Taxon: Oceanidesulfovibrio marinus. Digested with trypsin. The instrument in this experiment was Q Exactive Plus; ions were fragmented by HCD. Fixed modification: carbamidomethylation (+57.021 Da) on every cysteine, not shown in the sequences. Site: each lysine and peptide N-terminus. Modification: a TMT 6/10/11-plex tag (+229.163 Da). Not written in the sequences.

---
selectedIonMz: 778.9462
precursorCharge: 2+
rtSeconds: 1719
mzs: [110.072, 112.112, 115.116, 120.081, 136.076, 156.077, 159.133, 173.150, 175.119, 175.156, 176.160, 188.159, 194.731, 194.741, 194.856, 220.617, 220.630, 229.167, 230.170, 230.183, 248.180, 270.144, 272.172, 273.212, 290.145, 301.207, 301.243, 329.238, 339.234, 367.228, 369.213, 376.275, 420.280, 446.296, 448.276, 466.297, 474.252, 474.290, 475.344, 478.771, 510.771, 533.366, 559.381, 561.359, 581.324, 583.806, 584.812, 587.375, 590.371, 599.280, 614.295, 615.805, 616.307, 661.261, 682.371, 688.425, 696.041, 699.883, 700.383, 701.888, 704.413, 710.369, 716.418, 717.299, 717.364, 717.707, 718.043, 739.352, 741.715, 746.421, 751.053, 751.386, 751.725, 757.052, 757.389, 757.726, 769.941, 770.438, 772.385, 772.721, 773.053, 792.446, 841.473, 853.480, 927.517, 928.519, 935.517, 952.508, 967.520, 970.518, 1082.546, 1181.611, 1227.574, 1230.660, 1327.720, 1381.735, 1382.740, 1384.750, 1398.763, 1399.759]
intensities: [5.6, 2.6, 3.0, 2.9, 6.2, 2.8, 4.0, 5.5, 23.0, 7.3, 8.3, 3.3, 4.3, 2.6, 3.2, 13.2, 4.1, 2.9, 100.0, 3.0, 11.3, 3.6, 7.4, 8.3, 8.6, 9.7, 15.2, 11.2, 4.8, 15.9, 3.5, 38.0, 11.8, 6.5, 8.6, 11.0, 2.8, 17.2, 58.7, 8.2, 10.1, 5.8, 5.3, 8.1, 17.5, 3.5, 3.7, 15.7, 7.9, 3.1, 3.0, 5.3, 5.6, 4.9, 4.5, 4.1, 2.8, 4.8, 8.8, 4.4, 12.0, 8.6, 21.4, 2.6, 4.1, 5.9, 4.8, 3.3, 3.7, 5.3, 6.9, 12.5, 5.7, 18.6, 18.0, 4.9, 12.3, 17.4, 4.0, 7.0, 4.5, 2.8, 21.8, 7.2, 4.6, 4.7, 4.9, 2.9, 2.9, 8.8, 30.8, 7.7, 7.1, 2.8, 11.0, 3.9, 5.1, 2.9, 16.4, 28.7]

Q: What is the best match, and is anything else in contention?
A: PFLEHNDVK - 99%

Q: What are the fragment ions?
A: 110.07 = imm(H), 120.08 = imm(F), 230.17 = tag ion, 376.28 = y1, 446.30 = a2, 474.29 = b2, 475.34 = y2, 559.38 = a3, 587.38 = b3, 590.37 = y3, 688.43 = a4, 704.41 = y4, 716.42 = b4, 769.94 = precursor-H2O^2+, 770.44 = precursor-NH3^2+, 841.47 = y5, 853.48 = b5, 952.51 = y6-H2O, 967.52 = b6, 970.52 = y6, 1082.55 = b7, 1181.61 = b8, 1230.66 = y8